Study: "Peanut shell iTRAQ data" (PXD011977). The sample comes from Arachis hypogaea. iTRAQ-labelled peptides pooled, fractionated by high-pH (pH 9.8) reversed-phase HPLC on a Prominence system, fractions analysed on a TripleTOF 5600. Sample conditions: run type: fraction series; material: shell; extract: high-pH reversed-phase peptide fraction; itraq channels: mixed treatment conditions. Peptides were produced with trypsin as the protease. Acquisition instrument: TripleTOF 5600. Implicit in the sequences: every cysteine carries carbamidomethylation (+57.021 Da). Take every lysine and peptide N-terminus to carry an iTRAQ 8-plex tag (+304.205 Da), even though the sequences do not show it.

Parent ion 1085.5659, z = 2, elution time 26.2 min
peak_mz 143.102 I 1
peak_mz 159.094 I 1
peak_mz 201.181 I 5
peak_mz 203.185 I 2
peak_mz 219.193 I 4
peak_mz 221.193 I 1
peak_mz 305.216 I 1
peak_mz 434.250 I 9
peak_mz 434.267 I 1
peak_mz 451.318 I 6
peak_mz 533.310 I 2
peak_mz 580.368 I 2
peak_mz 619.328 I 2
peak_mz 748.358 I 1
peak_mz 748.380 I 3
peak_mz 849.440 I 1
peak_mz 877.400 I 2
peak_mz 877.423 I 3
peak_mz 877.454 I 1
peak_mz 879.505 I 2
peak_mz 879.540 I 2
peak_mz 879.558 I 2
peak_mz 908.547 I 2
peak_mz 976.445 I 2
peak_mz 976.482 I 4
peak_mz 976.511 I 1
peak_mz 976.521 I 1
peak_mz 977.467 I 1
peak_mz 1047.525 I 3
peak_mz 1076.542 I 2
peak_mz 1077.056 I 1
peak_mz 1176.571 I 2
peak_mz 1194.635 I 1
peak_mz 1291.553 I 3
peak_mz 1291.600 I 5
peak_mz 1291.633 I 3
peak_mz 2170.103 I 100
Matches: {"EGQEEVAEDWLEK": "99%"}
Modifications: only the fixed ones | Monoisotopic mass: 2169.1051 Da | Precursor error: +5.6 ppm | Matched intensity: 25% | Order taken from the database: G2-Q3, W10-L11
Fragment assignments: {"451.318": "y1", "580.368": "y2", "879.540": "y4", "1194.635": "y7", "434.250": "b1", "619.328": "b3", "748.380": "b4", "877.423": "b5", "976.482": "b6", "1047.525": "b7", "1176.571": "b8", "1291.600": "b9", "1076.542": "p-18(2+)", "1077.056": "p-17(2+)", "159.094": "W immonium", "305.216": "cleaved tag"}